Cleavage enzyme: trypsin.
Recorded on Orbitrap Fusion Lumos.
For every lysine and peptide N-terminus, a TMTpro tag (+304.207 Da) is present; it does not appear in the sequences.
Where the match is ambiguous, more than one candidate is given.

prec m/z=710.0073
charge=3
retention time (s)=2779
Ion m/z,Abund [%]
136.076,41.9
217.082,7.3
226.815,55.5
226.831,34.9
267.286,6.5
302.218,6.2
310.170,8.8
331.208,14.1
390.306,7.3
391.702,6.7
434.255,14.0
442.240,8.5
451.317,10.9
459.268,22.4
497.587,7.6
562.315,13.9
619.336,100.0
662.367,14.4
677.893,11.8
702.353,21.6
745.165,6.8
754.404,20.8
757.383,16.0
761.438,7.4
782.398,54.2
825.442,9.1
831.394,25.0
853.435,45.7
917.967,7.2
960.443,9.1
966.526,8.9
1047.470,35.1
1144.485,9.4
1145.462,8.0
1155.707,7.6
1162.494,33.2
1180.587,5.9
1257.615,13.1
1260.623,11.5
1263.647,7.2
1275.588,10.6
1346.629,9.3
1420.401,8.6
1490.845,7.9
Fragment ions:
y(3): 331.208
y(4): 459.268
y(6): 702.353
y(7): 831.394
y(8): 960.443
y(9): 1047.470
y(10): 1162.494
y(11): 1275.588
y(12): 1346.629
b(1): 434.255
b(2): 562.315
b(3): 619.336
b(4): 782.398
b(5): 853.435
b(6): 966.526
y(4)-NH3: 442.240
y(10)-H2O: 1144.485
y(10)-NH3: 1145.462
a(4): 754.404
a(5): 825.442
SE internal: 217.082
Y immonium: 136.076
Interpretation: EQGYALDSEENEQGVR
Conf.: 99%
Not ruled out: none
Modifications: only the fixed ones; Monoisotopic mass: 2127.0041 Da; Error: -1.9 ppm; Matched intensity: 66%; Cleavages seen: 12 of 15; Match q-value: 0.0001; Residues whose order the peaks leave open: N11-E12, G14-R16